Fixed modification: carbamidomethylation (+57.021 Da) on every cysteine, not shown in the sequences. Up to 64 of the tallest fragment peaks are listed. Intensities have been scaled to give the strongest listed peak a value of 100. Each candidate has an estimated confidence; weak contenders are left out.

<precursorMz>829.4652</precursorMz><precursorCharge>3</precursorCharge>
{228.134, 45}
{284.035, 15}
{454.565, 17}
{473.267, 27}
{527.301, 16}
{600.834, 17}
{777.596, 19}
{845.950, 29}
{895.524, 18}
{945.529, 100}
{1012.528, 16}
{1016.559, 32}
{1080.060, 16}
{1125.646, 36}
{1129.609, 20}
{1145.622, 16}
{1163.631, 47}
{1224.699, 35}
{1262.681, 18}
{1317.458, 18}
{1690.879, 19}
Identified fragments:
945.529 y9
473.267 y9^2+
1016.559 y10 +A
1163.631 y11 +F
1262.681 y12 +V
1125.646 b11
1224.699 b12 +V
1145.622 y11-18
Putative IDs:
1) VETGVIKPGMLVVFAPTGLTTEVK	about even, 60%
Neutral mass: 2485.374 Da

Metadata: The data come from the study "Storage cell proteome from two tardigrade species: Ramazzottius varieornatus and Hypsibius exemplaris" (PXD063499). Species in the dataset: Ramazzottius varieornatus and Hypsibius exemplaris. The sample was digested using trypsin. Run on Orbitrap Exploris 480, fragmented with HCD.